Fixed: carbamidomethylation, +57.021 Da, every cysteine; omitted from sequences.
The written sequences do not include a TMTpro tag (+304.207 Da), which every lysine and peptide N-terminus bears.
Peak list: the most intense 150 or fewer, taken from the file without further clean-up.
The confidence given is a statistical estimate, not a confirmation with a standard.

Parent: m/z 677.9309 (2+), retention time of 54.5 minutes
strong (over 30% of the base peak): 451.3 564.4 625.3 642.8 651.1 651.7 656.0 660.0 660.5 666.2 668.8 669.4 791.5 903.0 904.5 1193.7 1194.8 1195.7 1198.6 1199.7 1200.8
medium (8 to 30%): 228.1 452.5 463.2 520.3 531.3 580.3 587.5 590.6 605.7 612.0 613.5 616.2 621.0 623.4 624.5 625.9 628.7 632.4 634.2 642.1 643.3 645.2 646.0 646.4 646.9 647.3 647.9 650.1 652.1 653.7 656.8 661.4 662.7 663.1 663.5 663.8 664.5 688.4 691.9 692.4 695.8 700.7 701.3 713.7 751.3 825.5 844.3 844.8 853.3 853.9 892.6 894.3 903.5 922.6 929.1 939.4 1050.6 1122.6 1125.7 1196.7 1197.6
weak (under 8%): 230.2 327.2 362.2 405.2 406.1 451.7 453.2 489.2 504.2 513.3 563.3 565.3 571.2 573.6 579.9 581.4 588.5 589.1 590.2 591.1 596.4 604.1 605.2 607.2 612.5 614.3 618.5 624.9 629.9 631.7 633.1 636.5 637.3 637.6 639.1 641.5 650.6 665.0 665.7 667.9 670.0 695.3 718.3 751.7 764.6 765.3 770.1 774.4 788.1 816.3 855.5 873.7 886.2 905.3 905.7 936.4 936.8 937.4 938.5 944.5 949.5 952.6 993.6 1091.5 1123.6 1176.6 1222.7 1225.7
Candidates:
1. GTTQVLK | almost certain
Modified residues: only the fixed ones | Molecular formula: C48[13C]14H109N11[15N]4O17 | Calculated mass: 1353.8477 Da | Precursor mass error: -0.3 ppm | Explained intensity: 16% | Observed mass: 1353.847 Da
Interpreted peaks:
ion	m/z
y1 +K	451.3
y3 +VL	663.5
y4 +Q	791.5
y5 +T	892.6
y6 +T	993.6
b1 +G	362.2
b2 +T	463.2
b4 +TQ	692.4
b6 +VL	904.5
y2 or b3	564.4
parent-H2O(2+)	668.8
b6 iso1	905.3

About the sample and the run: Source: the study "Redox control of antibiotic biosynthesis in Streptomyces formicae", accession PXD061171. Sample source (organism): Streptomyces formicae. Experimental condition: material: whole-cell biomass; medium: SFM agar; time: 5 days growth. Enzyme used for proteolysis: trypsin. The instrument was Orbitrap Eclipse, and the fragmentation method was CID. Fragment tolerance: 0.5 m/z.